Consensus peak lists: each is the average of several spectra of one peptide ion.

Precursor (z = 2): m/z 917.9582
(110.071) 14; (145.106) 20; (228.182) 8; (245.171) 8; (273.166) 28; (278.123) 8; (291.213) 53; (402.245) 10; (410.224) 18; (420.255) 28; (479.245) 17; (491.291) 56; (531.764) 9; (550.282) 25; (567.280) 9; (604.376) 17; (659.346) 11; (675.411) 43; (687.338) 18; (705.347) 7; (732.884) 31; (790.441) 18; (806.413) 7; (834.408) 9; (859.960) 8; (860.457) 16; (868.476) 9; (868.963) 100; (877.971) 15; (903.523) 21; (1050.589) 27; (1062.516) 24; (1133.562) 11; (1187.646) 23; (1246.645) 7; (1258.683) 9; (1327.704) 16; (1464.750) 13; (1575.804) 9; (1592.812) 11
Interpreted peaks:
291.21	y1
420.26	y2
491.29	y3
604.38	y4
675.41	y5
790.44	y6
903.52	y7
1050.59	y8
1187.65	y9
1258.68	y10
273.17	b1
410.22	b2
402.25	y2-H2O
1327.70	y11-H3PO4
1464.75	y12-H3PO4
732.88	y12-H3PO4++
479.25	b3-H3PO4
550.28	b4-H3PO4
687.34	b5-H3PO4
834.41	b6-H3PO4
1062.52	b8-H3PO4
531.76	b8-H3PO4++
1133.56	b9-H3PO4
567.28	b9-H3PO4++
1246.65	b10-H3PO4
659.35	b11-H3PO4++
245.17	a1
868.96	precursor-H3PO4++
110.07	imm. H
145.11	intact tag
Sequences that fit: {"(itraq4)-QHS(ph)AHFLDAIAEK(itraq4)": "secure, 99%"}
Modifications: an iTRAQ 4-plex tag on the N-terminus, phosphorylation on S3 and an iTRAQ 4-plex tag on K13
Monoisotopic mass: 1833.9018 Da
Organism: Plasmodium falciparum

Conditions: Sample from Plasmodium falciparum. Fragmentation = HCD.